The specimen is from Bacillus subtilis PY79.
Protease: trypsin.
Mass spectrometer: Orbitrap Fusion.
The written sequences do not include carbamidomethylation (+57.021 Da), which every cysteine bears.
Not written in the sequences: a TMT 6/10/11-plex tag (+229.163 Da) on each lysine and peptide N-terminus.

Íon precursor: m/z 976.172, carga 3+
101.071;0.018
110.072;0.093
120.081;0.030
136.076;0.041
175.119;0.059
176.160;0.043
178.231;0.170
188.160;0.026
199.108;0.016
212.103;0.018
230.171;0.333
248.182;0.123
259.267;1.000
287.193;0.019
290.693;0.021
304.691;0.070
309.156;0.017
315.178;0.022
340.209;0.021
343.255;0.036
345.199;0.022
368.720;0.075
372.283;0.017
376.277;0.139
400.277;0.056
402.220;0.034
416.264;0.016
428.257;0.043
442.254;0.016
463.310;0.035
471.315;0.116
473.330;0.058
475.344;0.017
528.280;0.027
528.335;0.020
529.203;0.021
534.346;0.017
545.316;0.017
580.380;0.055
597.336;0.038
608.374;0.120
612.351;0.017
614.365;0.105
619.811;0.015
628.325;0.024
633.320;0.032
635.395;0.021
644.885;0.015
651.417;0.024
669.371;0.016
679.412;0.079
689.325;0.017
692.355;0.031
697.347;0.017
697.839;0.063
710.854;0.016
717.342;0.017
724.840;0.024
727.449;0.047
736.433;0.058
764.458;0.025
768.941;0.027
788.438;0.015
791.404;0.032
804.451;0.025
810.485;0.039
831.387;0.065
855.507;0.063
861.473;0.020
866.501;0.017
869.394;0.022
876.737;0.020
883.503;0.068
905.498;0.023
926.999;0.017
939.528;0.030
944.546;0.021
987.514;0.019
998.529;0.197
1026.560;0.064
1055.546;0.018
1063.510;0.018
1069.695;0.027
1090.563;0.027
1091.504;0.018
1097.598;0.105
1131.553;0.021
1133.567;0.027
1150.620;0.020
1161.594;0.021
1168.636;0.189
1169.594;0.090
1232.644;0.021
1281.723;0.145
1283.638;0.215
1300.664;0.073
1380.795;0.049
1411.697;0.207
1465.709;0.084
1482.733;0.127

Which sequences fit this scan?
GIAHAGFN[+0.9840]GNNQAVIAASEM[+15.9949]LPTQLR
ID confidence: secure, 99%
Could also be: none in contention

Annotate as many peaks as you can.
cleaved tag = 230.171, b11 = 1283.638, b12 = 1411.697, b8 = 998.529, y11-CH4SO = 1168.636, y12-CH4SO = 1281.723, b13 = 1482.733, b4 = 608.374, b3 = 471.315, y5 = 614.365, y10-CH4SO = 1097.598, immonium H = 110.072, b10 = 1169.594, b13-NH3 = 1465.709, b5 = 679.412, b6 2+ = 368.720, b4 2+ = 304.691, b7 = 883.503, y9-CH4SO = 1026.560, b12-NH3 2+ = 697.839, a7 = 855.507, y1 = 175.119, b6 = 736.433, b2 = 400.277, a4 = 580.380, y13-CH4SO = 1380.795, y6 = 727.449, y7-CH4SO = 810.485, y5-NH3 = 597.336, b14 2+ = 791.404, b11-H2O 2+ = 633.320, immonium F = 120.081, y8-CH4SO = 939.528, b9 2+ = 528.280, y9 = 1090.563, a5 = 651.417, y11 = 1232.644, y10 = 1161.594, b5 2+ = 340.209, b1 = 287.193, b9 = 1055.546, immonium Q = 101.071, b12-H2O 2+ = 697.347, a2 = 372.283, b7 2+ = 442.254, y3 = 416.264

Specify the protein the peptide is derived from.
Septum site-determining protein MinC (minC, Q01463), residues 150 to 175.

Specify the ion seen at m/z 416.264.
At m/z 416.264 the ion is y3, which denotes the last 3 residues (QLR), charge 1+.